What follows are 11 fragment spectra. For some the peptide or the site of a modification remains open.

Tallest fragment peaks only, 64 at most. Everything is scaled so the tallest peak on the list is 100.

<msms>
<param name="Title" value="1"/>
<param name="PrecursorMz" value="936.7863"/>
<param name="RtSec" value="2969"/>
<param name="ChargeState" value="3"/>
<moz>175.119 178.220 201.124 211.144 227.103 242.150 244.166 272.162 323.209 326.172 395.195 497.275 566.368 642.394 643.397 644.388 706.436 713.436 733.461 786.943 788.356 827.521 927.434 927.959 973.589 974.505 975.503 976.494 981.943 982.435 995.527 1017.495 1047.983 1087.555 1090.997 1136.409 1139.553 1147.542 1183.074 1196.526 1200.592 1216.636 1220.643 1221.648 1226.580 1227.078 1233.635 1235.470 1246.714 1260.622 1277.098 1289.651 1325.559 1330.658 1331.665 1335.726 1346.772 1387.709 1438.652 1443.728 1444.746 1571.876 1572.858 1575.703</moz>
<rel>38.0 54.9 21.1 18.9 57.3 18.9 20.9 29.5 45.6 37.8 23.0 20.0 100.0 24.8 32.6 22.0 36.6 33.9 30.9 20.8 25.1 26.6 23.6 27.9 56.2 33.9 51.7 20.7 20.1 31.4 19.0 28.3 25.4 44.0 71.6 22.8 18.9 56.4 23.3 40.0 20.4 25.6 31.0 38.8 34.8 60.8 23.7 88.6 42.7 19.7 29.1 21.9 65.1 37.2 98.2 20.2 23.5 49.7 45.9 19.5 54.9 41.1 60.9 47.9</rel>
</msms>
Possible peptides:
#1 AALTSALSIQNYHLEC(pam)TETQAWMR, 35%
Assignments: 1090.997 -> y17^2+ | 1325.559 -> y10 | 1227.078 -> y20^2+ isotope | 1147.542 -> y18^2+ | 1575.703 -> y12 | 1438.652 -> y11 | 1196.526 -> y9 | 175.119 -> y1 | 1226.580 -> y20^2+ | 982.435 -> y15-17^2+ | 272.162 -> SAL internal | 1277.098 -> y21^2+ | 1216.636 -> b12-17 | 788.356 -> y12^2+ | 1233.635 -> b12 | 1183.074 -> y19^2+ | 981.943 -> y15-18^2+ | 497.275 -> b6-18

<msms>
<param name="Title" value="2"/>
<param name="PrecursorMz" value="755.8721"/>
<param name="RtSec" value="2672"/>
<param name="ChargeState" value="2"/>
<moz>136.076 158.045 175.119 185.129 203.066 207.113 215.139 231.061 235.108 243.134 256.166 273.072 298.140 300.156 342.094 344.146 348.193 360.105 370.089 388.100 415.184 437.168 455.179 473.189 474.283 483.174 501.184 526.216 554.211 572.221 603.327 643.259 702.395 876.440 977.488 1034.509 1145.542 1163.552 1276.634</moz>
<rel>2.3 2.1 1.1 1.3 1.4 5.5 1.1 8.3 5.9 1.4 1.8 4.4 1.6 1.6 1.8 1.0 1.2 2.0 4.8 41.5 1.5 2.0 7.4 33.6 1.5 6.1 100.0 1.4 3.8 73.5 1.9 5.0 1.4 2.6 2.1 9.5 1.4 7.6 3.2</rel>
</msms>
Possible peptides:
#1 AYLEGTC(pam)VEWLR, 40%
Assignments: 1034.509 -> y8 | 1163.552 -> y9 | 235.108 -> b2 | 207.113 -> a2 | 1276.634 -> y10 | 876.440 -> y6 | 136.076 -> imm(Y) | 977.488 -> y7 | 603.327 -> y4 | 474.283 -> y3 | 1145.542 -> y9-18 | 702.395 -> y5 | 348.193 -> b3 | 175.119 -> y1

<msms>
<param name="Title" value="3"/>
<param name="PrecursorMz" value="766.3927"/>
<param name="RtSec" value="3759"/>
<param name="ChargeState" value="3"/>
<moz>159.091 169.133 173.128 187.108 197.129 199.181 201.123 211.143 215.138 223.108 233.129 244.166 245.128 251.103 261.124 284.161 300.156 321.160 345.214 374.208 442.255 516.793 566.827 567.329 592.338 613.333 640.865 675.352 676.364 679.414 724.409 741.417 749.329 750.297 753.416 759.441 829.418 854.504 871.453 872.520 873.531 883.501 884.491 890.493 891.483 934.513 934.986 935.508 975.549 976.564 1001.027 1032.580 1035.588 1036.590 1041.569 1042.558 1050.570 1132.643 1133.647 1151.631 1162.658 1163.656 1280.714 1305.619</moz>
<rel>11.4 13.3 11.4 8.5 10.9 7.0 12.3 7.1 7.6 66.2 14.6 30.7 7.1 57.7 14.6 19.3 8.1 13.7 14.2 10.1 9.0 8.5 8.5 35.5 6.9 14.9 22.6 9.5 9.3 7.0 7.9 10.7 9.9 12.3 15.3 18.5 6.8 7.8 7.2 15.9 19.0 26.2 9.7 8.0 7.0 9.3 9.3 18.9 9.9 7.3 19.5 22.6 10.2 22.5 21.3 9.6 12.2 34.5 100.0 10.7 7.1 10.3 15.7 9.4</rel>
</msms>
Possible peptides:
#1 ADLEM(ox)QIESLTEELAYLK(cam)K, 20%
#2 ADLEM(ox)QIESLTEELAYLKK(cam), 10%
The peaks do not settle the modification site.
Assignments (first sequence): 1032.580 -> y8-18 | 1050.570 -> y8 | 1151.631 -> y9 | 934.986 -> y15^2+ | 516.793 -> y8-18^2+ | 300.156 -> b3 | 679.414 -> y5

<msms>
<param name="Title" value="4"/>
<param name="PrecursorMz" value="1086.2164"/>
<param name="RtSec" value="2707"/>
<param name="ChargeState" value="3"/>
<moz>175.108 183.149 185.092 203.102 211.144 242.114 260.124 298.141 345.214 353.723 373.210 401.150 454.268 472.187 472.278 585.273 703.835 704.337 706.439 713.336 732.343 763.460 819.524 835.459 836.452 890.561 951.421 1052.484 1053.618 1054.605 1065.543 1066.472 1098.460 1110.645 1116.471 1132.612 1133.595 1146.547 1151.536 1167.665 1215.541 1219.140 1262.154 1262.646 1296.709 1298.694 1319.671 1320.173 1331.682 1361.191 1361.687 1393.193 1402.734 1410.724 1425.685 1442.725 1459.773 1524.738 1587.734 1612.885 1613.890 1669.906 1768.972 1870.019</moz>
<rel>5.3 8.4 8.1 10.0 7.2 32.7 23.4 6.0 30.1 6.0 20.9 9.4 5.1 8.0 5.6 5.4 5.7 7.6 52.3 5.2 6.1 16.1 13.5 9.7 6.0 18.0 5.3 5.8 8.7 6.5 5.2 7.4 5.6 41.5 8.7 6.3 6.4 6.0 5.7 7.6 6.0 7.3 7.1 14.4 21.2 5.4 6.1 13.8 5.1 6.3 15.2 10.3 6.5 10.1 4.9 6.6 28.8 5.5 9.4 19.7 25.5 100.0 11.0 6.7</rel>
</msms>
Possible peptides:
#1 TTGIVM(ox)DSGDGVTHTVPIYE(cam)GYALPHAILR, 75%
Assignments: 1669.906 -> y14 | 706.439 -> y6 | 1110.645 -> y10 | 242.114 -> b3-18 | 345.214 -> y6-17^2+ | 1459.773 -> y12 | 260.124 -> b3 | 1296.709 -> y11 | 373.210 -> b4 | 890.561 -> y8 | 1361.687 -> y25-64^2+ isotope | 1262.646 -> y23^2+ isotope | 1320.173 -> y24^2+ isotope | 819.524 -> y7 | 1768.972 -> y15 | 1393.193 -> y25^2+ | 1410.724 -> y26-64^2+ | 203.102 -> b2 | 835.459 -> y14^2+ | 1587.734 -> b16 | 1053.618 -> y9 | 183.149 -> PI-28 internal | 185.092 -> b2-18 | 211.144 -> PI internal | 1262.154 -> y23^2+ | 1870.019 -> y16 | 1442.725 -> y26^2+ | 1361.191 -> y25-64^2+ | 1132.612 -> y20^2+ | 1319.671 -> y24^2+ | 353.723 -> y6^2+ | 472.278 -> b5 | 175.108 -> a2 | 454.268 -> b5-18

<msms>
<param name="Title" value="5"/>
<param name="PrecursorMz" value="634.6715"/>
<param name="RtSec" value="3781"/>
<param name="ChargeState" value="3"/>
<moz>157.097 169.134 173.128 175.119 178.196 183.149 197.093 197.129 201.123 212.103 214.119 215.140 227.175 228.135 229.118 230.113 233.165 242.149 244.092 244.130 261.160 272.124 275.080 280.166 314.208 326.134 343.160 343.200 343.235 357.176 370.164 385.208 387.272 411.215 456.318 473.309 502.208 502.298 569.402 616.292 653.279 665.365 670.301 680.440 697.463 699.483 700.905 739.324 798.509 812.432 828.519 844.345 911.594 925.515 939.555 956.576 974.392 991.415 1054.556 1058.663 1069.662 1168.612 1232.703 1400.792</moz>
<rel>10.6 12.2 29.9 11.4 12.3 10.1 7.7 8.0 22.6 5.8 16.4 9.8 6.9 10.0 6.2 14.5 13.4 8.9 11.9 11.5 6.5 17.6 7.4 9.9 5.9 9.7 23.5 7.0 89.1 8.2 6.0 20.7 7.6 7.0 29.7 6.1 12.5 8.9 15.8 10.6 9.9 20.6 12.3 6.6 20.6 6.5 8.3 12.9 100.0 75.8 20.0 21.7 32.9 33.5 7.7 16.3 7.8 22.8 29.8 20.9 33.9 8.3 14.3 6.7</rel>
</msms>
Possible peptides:
#1 GVAC(cam)NPAC(pam)FITQLLPVK, 75%
Assignments: 798.509 -> y7 | 343.235 -> y3 | 911.594 -> y8 | 456.318 -> y4 | 991.415 -> b9 | 844.345 -> b8 | 1058.663 -> y9 | 697.463 -> y6 | 569.402 -> y5 | 230.113 -> TQ internal | 1232.703 -> y10 | 233.165 -> FI-28 internal | 502.208 -> b5 | 670.301 -> b7 | 169.134 -> PV-28 internal | 157.097 -> b2 | 228.135 -> b3 | 653.279 -> b7-17 | 215.140 -> IT internal | 242.149 -> QL internal | 700.905 -> y12^2+ | 197.129 -> PV internal | 974.392 -> b9-17 | 275.080 -> C(cam)N internal | 343.200 -> ITQ internal | 227.175 -> LL internal | 1400.792 -> y12 | 680.440 -> y6-17 | 261.160 -> FI internal | 212.103 -> NP internal

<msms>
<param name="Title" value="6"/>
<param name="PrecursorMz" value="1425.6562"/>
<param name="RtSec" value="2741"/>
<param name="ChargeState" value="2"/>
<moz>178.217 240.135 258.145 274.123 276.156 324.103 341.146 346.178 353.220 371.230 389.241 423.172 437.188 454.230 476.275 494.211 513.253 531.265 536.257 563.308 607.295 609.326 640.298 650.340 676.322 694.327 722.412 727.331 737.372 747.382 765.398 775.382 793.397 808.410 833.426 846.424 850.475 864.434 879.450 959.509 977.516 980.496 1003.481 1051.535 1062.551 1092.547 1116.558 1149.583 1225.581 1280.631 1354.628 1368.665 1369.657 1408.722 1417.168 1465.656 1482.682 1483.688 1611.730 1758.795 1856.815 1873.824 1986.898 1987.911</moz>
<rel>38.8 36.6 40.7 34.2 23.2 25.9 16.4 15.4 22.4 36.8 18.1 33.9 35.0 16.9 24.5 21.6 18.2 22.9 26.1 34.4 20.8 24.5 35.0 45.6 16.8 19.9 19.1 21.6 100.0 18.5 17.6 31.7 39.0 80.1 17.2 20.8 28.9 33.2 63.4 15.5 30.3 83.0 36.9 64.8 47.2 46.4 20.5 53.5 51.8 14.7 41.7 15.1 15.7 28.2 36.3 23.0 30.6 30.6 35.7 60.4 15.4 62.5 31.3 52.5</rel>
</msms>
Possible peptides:
#1 EKLC(cam)YVALDFENEM(cam)ATAASSSSLEK, 50%
#2 EKLC(cam)YVALDFENE(cam)MATAASSSSLEK, 25%
The peaks do not settle the modification site.
Assignments (first sequence): 737.372 -> y7 | 980.496 -> y10 | 808.410 -> y8 | 1051.535 -> y11 | 879.450 -> y9 | 1873.824 -> y17 | 1758.795 -> y16 | 1987.911 -> y18 isotope | 1092.547 -> b9 | 650.340 -> y6 | 258.145 -> b2 | 793.397 -> b6 | 371.230 -> b3 | 240.135 -> b2-18 | 1417.168 -> parent-17^2+ | 1611.730 -> b13 | 437.188 -> LC(cam)Y internal | 563.308 -> y5 | 274.123 -> LC(cam) internal | 423.172 -> C(cam)YV internal | 864.434 -> b7 | 775.382 -> b6-18 | 1986.898 -> y18 | 977.516 -> b8 | 536.257 -> LC(cam)YV internal | 324.103 -> C(cam)Y internal | 476.275 -> y4 | 276.156 -> y2 | 531.265 -> b4 | 353.220 -> b3-18 | 494.211 -> C(cam)YVA internal | 846.424 -> b7-18 | 694.327 -> b5 | 513.253 -> b4-18 | 389.241 -> y3 | 765.398 -> a6 | 676.322 -> b5-18 | 1369.657 -> b11 isotope | 959.509 -> b8-18 | 1856.815 -> y17-17 | 1368.665 -> b11

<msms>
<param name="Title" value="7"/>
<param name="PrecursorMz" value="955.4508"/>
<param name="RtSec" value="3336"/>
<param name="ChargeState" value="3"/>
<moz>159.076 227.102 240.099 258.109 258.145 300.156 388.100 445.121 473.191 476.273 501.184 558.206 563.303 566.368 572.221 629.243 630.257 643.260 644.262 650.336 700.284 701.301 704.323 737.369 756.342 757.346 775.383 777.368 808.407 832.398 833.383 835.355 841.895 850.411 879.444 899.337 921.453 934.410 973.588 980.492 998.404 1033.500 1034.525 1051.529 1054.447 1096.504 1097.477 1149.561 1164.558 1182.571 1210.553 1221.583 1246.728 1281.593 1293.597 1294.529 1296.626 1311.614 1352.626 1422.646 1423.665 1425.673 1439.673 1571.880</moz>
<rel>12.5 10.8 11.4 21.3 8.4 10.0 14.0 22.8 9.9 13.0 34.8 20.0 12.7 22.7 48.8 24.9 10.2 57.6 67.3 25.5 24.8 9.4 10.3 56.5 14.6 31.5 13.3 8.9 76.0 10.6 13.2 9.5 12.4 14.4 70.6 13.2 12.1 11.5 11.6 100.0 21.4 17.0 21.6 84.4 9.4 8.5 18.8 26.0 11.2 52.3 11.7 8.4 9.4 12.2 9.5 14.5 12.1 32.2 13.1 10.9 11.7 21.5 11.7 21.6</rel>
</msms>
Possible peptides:
#1 E(cam)KLC(cam)YVALDFEQEMATAASSSSLEK, 55%
#2 EK(cam)LC(cam)YVALDFEQEMATAASSSSLEK, 15%
The peaks do not settle the modification site.
Assignments (first sequence): 980.492 -> y10 | 1051.529 -> y11 | 808.407 -> y8 | 879.444 -> y9 | 737.369 -> y7 | 1182.571 -> y12 | 1311.614 -> y13 | 1149.561 -> b9 | 650.336 -> y6 | 1425.673 -> b11 | 258.109 -> EQ internal | 850.411 -> b6 | 833.383 -> b6-17 | 476.273 -> y4 | 563.303 -> y5 | 159.076 -> a1 | 841.895 -> b13^2+ | 921.453 -> b7 | 1296.626 -> b10 | 1439.673 -> y14 | 934.410 -> b15-17^2+ | 240.099 -> EQ-18 internal | 1164.558 -> y12-18 | 1422.646 -> y14-17 | 832.398 -> b6-18 | 300.156 -> ALD internal | 1293.597 -> y13-18 | 777.368 -> b12^2+ | 258.145 -> y2-18

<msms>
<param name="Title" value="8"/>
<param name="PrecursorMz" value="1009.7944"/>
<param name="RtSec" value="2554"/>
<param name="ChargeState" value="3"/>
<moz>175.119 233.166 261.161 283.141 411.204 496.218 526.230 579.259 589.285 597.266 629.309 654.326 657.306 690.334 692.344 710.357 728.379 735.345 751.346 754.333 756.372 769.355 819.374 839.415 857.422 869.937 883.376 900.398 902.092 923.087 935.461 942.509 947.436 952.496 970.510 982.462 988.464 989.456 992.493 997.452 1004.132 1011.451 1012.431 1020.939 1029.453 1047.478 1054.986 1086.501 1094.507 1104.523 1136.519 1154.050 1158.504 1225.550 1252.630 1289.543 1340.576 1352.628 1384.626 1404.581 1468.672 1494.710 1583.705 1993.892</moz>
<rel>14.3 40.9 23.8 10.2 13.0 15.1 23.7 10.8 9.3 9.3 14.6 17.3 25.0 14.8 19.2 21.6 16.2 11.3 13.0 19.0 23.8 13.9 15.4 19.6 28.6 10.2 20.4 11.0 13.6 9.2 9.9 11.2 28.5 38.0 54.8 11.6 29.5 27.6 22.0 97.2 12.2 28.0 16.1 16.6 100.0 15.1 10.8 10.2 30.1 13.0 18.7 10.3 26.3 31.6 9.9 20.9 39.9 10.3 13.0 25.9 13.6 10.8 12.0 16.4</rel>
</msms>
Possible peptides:
#1 FLSN(deam)GHVTIPGQQDKDMFQETM(ox)EAMR, 50%
#2 FLSN(deam)GHVTIPGQQDKDMFQETMEAM(ox)R, 45%
The peaks do not settle the modification site.
Assignments (first sequence): 1029.453 -> y17^2+ | 997.452 -> y17-64^2+ | 970.510 -> b9 | 233.166 -> a2 | 1340.576 -> y23^2+ | 952.496 -> b9-18 | 1225.550 -> y10-64 | 1094.507 -> y9-64 | 988.464 -> parent-64^3+ | 857.422 -> b8 | 947.436 -> y8-64 | 1011.451 -> y8 | 1158.504 -> y9 | 1404.581 -> y11 | 657.306 -> b6 | 756.372 -> b7 | 261.161 -> b2 | 526.230 -> PGQQD internal | 1289.543 -> y10 | 883.376 -> y7 | 839.415 -> b8-18 | 754.333 -> y6 | 1136.519 -> y19^2+ | 654.326 -> PGQQDK internal | 1020.939 -> y17-17^2+ | 1993.892 -> y17-64 | 728.379 -> a7 | 819.374 -> y7-64 | 690.334 -> y6-64 | 629.309 -> a6 | 175.119 -> y1 | 1468.672 -> y12-64 | 411.204 -> PGQQ internal | 1104.523 -> y19-64^2+ | 1004.132 -> parent-17^3+ | 1583.705 -> y13-64 | 942.509 -> a9 | 1352.628 -> b24-18^2+ | 869.937 -> b16^2+ | 283.141 -> PGQ internal | 1252.630 -> b12 | 935.461 -> b17^2+ | 589.285 -> y5-64 | 923.087 -> y24^3+

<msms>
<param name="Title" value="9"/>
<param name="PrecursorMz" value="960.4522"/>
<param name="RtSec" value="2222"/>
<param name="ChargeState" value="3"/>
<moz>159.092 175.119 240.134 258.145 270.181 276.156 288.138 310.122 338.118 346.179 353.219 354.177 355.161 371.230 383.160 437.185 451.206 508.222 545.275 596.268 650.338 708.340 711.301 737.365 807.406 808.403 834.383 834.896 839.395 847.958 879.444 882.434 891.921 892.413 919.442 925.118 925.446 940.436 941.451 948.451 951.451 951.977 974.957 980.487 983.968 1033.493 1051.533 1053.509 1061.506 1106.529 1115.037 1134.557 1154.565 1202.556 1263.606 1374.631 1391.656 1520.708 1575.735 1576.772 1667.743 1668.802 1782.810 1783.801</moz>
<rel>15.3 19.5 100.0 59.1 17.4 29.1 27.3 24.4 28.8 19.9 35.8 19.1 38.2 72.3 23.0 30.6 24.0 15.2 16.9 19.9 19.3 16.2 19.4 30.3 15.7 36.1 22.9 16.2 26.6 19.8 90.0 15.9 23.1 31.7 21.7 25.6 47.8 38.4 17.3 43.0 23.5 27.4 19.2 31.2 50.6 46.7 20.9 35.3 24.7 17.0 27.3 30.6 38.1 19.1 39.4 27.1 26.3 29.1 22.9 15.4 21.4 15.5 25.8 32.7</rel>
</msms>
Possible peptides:
#1 EKLC(pam)YVALDFEQEMAMVASSSSLEK, 40%
Assignments: 240.134 -> b2-18 | 371.230 -> b3 | 258.145 -> b2 | 808.403 -> y8 | 353.219 -> b3-18 | 437.185 -> C(pam)YV internal | 737.365 -> y7 | 276.156 -> y2 | 650.338 -> y6 | 1202.556 -> b21^2+ | 545.275 -> b4 | 708.340 -> b5 | 807.406 -> b6 | 508.222 -> C(pam)YVA internal

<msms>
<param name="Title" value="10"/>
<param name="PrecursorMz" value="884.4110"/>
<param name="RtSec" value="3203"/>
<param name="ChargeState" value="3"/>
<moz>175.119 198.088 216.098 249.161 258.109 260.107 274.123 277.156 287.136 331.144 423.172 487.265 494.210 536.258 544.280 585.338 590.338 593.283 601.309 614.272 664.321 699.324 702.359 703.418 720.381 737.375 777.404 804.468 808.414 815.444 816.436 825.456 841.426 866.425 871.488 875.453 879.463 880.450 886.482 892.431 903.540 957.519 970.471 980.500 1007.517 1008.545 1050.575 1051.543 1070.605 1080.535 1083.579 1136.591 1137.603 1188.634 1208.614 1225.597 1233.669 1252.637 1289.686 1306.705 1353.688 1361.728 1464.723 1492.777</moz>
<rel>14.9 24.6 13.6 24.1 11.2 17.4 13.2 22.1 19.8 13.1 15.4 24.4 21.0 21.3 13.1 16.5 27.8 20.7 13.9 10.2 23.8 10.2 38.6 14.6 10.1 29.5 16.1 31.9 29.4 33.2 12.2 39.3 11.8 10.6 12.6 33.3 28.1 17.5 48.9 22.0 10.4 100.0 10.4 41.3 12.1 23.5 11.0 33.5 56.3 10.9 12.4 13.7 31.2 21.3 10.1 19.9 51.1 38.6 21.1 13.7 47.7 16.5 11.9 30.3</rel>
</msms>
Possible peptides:
#1 (cam)-LC(cam)YVALDFEQEM(ox)ATVASSSSLEK, 35%
Assignments: 737.375 -> y7 | 808.414 -> y8 | 664.321 -> b5 | 892.431 -> b7 | 494.210 -> b3 | 593.283 -> b4 | 777.404 -> b6 | 331.144 -> b2

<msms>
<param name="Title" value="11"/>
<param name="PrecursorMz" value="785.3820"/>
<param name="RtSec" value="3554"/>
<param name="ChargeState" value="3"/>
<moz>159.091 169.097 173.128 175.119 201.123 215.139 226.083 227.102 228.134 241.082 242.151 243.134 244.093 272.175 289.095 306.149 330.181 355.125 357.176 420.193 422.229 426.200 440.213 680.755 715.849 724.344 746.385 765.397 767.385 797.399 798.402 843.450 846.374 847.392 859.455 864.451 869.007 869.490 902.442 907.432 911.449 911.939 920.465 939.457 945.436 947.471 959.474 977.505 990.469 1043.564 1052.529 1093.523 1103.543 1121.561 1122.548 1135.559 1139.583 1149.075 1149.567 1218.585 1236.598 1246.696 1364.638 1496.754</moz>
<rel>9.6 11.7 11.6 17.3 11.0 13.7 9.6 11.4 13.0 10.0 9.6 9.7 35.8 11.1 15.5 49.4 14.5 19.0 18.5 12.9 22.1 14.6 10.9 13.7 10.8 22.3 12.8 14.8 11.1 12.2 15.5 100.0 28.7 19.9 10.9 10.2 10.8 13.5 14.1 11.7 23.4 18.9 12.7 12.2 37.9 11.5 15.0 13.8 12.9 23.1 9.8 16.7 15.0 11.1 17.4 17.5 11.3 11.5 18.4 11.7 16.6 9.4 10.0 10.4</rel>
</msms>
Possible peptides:
#1 EENVGLHQTLDQTLNELNC(pam)I, 40%
Assignments: 306.149 -> y2 | 911.449 -> b16^2+ | 724.344 -> b13-18^2+ | 355.125 -> b3-18 | 357.176 -> LDQ internal | 1236.598 -> b11 | 959.474 -> b17-17^2+ | 1103.543 -> b10-18 | 902.442 -> b16-18^2+ | 420.193 -> y3 | 990.469 -> b9-18 | 907.432 -> b8 | 1218.585 -> b11-18 | 1121.561 -> b10 | 241.082 -> b2-18 | 1364.638 -> b12

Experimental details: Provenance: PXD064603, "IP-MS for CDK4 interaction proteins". The sample under study is from Homo sapiens. Experimental condition: strain: HEK-293T; material: cells; genotype: Flag empty vector; treatment: anti-Flag immunoprecipitation; time: 48 h after transfection; extract: Flag M2-agarose pull-down, SDS-PAGE. Proteins were subjected to digestion with trypsin. The spectra come from Orbitrap Fusion Lumos, and fragmentation was by HCD.